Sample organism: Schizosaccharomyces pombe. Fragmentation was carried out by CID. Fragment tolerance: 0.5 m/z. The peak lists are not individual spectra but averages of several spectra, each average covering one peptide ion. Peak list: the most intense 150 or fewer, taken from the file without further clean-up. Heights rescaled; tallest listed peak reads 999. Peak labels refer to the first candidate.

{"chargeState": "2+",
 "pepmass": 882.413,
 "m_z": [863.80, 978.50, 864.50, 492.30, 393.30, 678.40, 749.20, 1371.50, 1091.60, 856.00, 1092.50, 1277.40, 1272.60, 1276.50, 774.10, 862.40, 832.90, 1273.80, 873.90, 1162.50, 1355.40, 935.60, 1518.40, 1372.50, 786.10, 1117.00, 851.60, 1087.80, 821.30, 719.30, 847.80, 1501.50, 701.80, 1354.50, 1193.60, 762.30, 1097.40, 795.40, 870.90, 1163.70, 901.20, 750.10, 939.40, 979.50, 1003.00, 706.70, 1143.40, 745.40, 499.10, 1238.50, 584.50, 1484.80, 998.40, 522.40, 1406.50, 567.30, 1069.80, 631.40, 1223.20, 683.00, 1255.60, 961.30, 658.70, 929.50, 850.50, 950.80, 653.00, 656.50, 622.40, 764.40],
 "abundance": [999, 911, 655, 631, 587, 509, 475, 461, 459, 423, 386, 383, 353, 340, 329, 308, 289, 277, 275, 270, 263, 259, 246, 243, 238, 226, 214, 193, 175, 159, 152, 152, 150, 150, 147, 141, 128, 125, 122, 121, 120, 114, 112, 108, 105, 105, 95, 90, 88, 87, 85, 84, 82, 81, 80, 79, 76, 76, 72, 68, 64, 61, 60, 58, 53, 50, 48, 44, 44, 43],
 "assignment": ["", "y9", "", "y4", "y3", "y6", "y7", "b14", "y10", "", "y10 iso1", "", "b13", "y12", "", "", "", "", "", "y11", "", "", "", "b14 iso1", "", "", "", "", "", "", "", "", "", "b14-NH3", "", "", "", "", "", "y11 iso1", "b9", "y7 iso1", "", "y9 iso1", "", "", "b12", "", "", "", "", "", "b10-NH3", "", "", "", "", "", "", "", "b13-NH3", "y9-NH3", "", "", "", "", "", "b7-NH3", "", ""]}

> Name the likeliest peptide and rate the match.
AESAENALDNAGEVFAR
Chance of being right: 0.99

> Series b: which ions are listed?
b9, b12, b13 and b14.

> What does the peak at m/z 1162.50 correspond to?
The annotation at m/z 1162.50 is y11, which stands for the last 11 residues (ALDNAGEVFAR), charge 1+.

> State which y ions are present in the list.
y3, y4, y6, y7, y9, y10, y11 and y12.

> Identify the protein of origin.
Target of rapamycin complex 2 subunit bit61 (bit61, O74547), residues 371 to 387.